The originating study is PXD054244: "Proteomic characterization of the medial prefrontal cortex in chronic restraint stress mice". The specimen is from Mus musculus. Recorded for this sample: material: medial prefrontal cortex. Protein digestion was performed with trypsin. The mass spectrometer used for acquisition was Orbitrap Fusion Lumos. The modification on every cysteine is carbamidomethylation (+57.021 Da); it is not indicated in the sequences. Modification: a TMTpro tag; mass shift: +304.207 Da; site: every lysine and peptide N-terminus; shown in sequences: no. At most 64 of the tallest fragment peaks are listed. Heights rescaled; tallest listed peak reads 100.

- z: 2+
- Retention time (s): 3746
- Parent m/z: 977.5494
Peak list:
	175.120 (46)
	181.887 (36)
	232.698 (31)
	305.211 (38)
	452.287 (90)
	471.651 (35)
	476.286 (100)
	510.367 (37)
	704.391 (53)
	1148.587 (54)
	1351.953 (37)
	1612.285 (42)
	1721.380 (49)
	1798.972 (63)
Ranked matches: {"FLLQSLEDLDTSLR": "very likely"}
Modified residues: only the fixed ones
Formula: C81[13C]7H145N19[15N]2O28
Precursor mass error: +5.1 ppm
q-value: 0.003
Protein: Cryptochrome-2 (Cry2, Q9R194)
Measured neutral mass: 1953.084 Da
Fragment matches: 476.286 y4, 452.287 b1, 1148.587 y10, 704.391 y6, 175.120 y1